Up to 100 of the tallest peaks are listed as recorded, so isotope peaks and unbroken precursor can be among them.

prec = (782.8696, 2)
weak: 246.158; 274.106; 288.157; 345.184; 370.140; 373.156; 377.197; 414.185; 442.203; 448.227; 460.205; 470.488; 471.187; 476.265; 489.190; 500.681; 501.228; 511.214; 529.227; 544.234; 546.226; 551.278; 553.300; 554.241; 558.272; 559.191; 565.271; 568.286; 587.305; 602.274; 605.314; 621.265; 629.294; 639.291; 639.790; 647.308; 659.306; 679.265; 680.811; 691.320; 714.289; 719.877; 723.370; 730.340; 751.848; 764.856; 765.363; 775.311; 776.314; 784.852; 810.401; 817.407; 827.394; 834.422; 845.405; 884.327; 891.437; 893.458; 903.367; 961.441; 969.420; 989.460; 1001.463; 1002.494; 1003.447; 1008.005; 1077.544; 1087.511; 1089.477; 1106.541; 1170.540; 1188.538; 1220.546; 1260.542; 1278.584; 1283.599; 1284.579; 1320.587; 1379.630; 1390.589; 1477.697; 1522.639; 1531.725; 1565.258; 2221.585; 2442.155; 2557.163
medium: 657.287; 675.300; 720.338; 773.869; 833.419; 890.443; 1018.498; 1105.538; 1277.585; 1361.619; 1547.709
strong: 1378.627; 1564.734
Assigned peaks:
- 246.158: y2 +AR
- 377.197: y3 +M
- 476.265: y4 +V
- 605.314: y5 +E
- 720.338: y6 +D
- 833.419: y7 +I
- 890.443: y8 +G
- 1018.498: y9 +Q
- 1105.538: y10 +S
- 1220.546: y11 +D
- 1277.585: y12 +G
- 639.291: y12(2+)
- 1378.627: y13 +T
- 1477.697: y14 +V
- 288.157: b3 +SVT
- 345.184: b4 +G
- 460.205: b5 +D
- 675.300: b7 +SQ
- 845.405: b9 +GI
- 1089.477: b11 +DE
- 1188.538: b12 +V
- 587.305: y5-H2O
- 1001.463: y9-NH3
- 1087.511: y10-H2O
- 602.274: y11-NH3(2+)
- 1260.542: y12-NH3
- 1361.619: y13-NH3
- 680.811: y13-H2O(2+)
- 730.340: y14-H2O(2+)
- 529.227: b6-H2O
- 657.287: b7-H2O
- 827.394: b9-H2O
- 1170.540: b12-H2O
- 817.407: a9
- 773.869: p-H2O(2+)
- 1564.734: p
- 274.106: TGD internal
- 639.790: y12(2+) isotope
- 834.422: y7 isotope
- 1106.541: y10 isotope
- 1278.584: y12 isotope
- 1379.630: y13 isotope
Potential peptides: {"SVTGDSQGIDEVMAR": "very strong, 99%"}
Calculated mass: 1563.7199 Da
Precursor error: +3.0 ppm
Matched intensity: 81%
Cleavages seen: 13 of 14
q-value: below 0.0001
Order not shown by the fragments: A14-R15

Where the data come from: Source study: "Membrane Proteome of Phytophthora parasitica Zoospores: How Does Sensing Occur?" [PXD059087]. Organism: Phytophthora nicotianae. Digested with trypsin. The peptides were measured on timsTOF Pro.